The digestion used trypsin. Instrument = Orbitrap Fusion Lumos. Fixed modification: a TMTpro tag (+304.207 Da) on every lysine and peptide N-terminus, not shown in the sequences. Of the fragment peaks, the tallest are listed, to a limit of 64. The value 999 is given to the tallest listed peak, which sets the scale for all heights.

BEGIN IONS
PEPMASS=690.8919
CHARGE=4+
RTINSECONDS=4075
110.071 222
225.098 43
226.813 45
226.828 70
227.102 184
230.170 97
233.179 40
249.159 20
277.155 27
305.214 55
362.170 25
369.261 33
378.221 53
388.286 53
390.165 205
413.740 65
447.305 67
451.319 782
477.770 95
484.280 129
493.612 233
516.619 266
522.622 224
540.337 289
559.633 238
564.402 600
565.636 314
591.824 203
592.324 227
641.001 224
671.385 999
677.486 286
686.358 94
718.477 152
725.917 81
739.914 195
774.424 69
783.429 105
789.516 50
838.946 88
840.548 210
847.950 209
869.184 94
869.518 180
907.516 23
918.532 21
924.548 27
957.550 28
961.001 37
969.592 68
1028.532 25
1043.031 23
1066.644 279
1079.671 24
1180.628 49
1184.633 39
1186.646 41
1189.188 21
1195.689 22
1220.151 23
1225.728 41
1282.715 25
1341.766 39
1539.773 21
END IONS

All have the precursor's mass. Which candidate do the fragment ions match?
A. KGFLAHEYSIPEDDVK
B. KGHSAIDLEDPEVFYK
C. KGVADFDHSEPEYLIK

C, i.e. KGVADFDHSEPEYLIK. Matched b and y ions by option: 2 for A, 2 for B and 22 for C.

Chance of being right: 99%
Labelled peaks: 110.071 [immonium H], 225.098 [internal HS], 227.102 [internal EP], 249.159 [internal YL-CO], 277.155 [internal YL], 305.214 [intact tag], 369.261 [b1(2+)], 390.165 [internal PEY], 447.305 [b3(2+)], 451.319 [y1], 493.612 [b8(3+)], 522.622 [b9(3+)], 540.337 [b5(2+)], 564.402 [y2], 565.636 [b10(3+)], 641.001 [b12(3+)], 671.385 [b7(2+)], 677.486 [y3], 739.914 [b8(2+)], 774.424 [b9-H2O(2+)], 783.429 [b9(2+)], 838.946 [b10-H2O(2+)], 840.548 [y4], 847.950 [b10(2+)], 961.001 [b12(2+)], 969.592 [y5], 1066.644 [y6], 1079.671 [b5], 1195.689 [y7], 1282.715 [y8], 1341.766 [b7]